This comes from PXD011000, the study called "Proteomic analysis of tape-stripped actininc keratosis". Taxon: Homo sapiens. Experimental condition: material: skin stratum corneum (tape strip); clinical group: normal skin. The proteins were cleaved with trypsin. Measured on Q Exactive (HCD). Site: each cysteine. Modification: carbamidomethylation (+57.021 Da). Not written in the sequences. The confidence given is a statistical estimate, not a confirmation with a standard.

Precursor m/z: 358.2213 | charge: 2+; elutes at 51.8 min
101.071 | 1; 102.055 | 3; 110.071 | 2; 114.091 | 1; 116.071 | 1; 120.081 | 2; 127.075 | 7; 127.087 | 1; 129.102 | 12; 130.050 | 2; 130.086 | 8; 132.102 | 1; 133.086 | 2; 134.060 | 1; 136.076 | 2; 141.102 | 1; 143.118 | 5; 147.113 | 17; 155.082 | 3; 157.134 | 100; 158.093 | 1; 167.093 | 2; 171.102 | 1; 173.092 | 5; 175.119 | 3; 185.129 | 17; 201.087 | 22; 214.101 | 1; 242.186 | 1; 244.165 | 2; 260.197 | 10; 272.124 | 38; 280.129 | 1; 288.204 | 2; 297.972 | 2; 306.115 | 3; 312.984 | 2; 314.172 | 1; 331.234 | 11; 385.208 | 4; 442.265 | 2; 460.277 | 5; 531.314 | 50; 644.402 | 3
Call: AIAEAIK [almost certain]
PTMs: none
Molecular formula: C32H58N8O10
Share of listed intensity explained: 85%
Backbone bonds with an ion: 6 of 6
Order not shown by the fragments: none
Peak labels:
102.055  Imm-E
129.102  y1-H2O
130.086  y1-NH3
147.113  y1
157.134  a2
173.092  internal AE-CO
185.129  b2
201.087  internal AE
242.186  y2-H2O
260.197  y2
272.124  internal AEA
314.172  internal IAE
331.234  y3
385.208  b4
442.265  y4-H2O
460.277  y4
531.314  y5
644.402  y6